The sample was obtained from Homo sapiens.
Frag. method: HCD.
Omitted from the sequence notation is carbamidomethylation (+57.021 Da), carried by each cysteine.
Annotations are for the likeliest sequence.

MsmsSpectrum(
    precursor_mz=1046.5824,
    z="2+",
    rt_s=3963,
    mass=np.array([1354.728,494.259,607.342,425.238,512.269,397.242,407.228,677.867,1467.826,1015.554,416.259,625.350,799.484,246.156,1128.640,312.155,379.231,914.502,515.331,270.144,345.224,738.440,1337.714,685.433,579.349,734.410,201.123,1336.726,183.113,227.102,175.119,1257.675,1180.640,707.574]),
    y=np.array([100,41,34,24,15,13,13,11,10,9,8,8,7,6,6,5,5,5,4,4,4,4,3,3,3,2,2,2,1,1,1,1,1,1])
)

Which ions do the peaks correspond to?
175.119: y_1 +R, 246.156: y_2 +A, 345.224: y_3 +V, 416.259: y_4 +A, 515.331: y_5 +V, 685.433: y_7 +GL, 799.484: y_8 +N, 914.502: y_9 +D, 1015.554: y_10 +T, 1128.640: y_11 +L, 1257.675: y_12 +E, 1354.728: y_13 +P, 677.867: y_13²⁺, 1467.826: y_14 +L, 734.410: y_14²⁺, 312.155: b_3 +[Gln->pyro-Glu]-QLS, 425.238: b_4 +L, 512.269: b_5 +S, 625.350: b_6 +L, 738.440: b_7 +L, 1336.726: y_13-H2O, 1337.714: y_13-NH3, 407.228: b_4-H2O, 494.259: b_5-H2O, 607.342: b_6-H2O, 397.242: a_4, 183.113: int. LS-H2O, 201.123: int. LS, 227.102: int. PE

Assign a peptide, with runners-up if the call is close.
[Gln->pyro-Glu]-QLSLSLLPELTDNGLVAVAR
How sure: very strong, 99%

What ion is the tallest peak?
Ion y_13 is the peak at m/z 1354.728: the last 13 residues (PELTDNGLVAVAR), charge 1+.

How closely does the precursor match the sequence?
From the calculated m/z, 1046.5861, an error of -3.5 ppm follows.

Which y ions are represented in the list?
y1, y2, y3, y4, y5, y7, y8, y9, y10, y11, y12, y13 and y14.

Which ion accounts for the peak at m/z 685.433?
The m/z 685.433 peak is y_7, meaning the last 7 residues (GLVAVAR), charge 1+.